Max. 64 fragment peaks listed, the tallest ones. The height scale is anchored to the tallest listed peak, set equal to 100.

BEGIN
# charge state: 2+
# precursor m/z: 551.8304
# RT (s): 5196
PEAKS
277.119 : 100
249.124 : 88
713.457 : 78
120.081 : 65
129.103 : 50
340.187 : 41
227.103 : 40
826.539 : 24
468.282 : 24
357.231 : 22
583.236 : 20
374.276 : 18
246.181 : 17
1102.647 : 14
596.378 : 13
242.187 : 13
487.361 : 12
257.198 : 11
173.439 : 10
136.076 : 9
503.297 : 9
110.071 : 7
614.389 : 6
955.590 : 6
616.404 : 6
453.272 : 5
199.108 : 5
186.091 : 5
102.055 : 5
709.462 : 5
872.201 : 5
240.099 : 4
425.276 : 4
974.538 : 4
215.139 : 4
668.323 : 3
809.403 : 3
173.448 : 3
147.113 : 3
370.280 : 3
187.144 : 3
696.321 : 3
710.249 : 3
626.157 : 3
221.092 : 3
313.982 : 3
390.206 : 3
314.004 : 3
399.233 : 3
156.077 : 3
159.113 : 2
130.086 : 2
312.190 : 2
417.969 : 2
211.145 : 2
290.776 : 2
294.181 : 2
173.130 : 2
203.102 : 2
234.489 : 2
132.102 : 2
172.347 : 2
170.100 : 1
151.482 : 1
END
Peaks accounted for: y2 246.181 | y3 374.276 | y4 487.361 | y5 616.404 | y6 713.457 | y6(2+) 357.231 | y7 826.539 | y8 955.590 | b2 277.119 | b3 390.206 | a2 249.124 | p 1102.647 | int PE-CO 199.108 | int LP 211.145 | int PE 227.103 | int IK 242.187 | int KK 257.198 | int ELP 340.187 | int IKK 370.280 | int LPEI 453.272 | int PEIK 468.282 | int PEIKK 596.378 | E immonium 102.055 | F immonium 120.081
First choice: FELPEIKKV
How sure: high, 99%
Chemical formula: C53H87N11O14
Monoisotopic mass: 1101.6434 Da
Precursor mass error: +2.6 ppm
Matched intensity: 75%
Backbone bonds with an ion: 7 of 8
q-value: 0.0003
From protein: Piezo-type mechanosensitive ion channel component 2 (PIEZO2, Q9H5I5)
Position in protein: 563-571
Protein's organism: Homo sapiens
Precursor neutral mass: 1101.646 Da
Residues the ladder does not order: K8-V9

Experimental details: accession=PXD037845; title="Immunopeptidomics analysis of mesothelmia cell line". Taxon: Homo sapiens. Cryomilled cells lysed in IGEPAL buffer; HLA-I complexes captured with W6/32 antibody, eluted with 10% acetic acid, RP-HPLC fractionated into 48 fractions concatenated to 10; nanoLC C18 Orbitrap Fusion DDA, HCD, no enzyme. No protease was used to prepare these peptides. Instrument = Orbitrap Fusion.